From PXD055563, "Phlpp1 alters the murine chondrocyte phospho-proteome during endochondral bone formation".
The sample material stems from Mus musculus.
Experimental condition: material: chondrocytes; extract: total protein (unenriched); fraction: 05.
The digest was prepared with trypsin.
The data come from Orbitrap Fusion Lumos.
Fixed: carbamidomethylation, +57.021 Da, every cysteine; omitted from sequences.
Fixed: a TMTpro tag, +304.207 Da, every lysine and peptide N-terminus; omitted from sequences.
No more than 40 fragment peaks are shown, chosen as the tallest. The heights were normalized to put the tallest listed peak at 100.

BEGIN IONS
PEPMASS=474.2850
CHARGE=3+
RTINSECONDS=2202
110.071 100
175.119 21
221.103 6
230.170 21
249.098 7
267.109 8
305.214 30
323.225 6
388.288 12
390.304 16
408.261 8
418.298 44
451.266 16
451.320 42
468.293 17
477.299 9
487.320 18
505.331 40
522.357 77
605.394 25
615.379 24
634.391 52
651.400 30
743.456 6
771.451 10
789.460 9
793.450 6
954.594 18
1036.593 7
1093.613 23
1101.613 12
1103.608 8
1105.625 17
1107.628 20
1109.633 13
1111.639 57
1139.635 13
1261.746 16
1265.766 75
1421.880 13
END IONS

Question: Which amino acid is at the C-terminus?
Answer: Lysine, symbol K.

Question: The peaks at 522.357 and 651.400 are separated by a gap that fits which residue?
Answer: The match is glutamate (E): gap 129.043, residue mass 129.043.

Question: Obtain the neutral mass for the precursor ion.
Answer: The calculation (m/z − 1.00728) × 3 returns 1419.833 Da.

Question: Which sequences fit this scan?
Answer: ISQHEAK
Estimated confidence: near certain, 99%
Runners-up: nothing close

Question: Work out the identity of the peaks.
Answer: imm H at 110.071, y2 at 522.357, b1 at 418.298, y1 at 451.320, b2 at 505.331, cleaved tag at 305.214, y3 at 651.400, a3 at 605.394, b3-H2O at 615.379, b2-H2O at 487.320, a1 at 390.304, HE internal at 267.109, HE-H2O internal at 249.098

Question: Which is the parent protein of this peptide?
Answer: Kinesin-1 heavy chain (Kif5b, Q61768), residues 636 to 642 (other genes whose proteins hold it: 4).

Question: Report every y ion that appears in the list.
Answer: y1, y2 and y3.